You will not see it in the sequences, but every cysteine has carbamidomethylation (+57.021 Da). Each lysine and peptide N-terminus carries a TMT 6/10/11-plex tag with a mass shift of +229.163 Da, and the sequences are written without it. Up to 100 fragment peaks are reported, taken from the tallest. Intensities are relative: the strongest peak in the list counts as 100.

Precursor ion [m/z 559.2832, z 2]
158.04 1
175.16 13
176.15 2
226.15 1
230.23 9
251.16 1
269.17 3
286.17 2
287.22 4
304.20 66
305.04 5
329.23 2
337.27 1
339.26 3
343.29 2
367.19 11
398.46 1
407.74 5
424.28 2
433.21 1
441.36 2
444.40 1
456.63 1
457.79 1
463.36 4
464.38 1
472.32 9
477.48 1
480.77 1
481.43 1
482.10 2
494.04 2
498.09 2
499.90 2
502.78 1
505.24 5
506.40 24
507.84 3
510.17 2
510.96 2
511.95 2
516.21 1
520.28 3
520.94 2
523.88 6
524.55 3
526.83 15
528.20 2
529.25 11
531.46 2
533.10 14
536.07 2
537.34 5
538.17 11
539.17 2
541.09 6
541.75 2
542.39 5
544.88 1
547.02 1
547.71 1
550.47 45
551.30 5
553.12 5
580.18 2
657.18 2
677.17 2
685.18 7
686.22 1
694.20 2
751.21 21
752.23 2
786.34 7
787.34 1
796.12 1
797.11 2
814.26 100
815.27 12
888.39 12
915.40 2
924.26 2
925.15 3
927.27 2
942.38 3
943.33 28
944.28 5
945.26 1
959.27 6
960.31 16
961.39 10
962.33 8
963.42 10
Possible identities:
1. HGNFEER, probability 0.95
Modifications: only the fixed ones; Formula: C45[13C]4H73N14[15N]O15; Bond coverage: 6 of 6; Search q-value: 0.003; Protein match: Liprin-alpha-3 (Ppfia3, P60469); Location: 392-398; Taxon: Mus musculus; Residues whose order the peaks leave open: none
Explained peaks: 814.26 = b5, 304.20 = y2, 550.47 = precursor-H2O^2, 943.33 = b6, 751.21 = y6, 175.16 = y1, 815.27 = b5 13C, 367.19 = b1, 538.17 = b3, 472.32 = b6^2, 685.18 = b4, 786.34 = a5, 944.28 = b6 13C, 520.28 = b3-H2O, 752.23 = y6 13C, 539.17 = b3 13C, 424.28 = b2, 694.20 = y5, 686.22 = b4 13C

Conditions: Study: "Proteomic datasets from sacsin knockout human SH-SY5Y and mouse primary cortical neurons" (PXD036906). The analysed material came from Mus musculus. Digestion enzyme: trypsin. Fragmentation: CID. Fragment masses are of low resolution, good to about 0.5 m/z.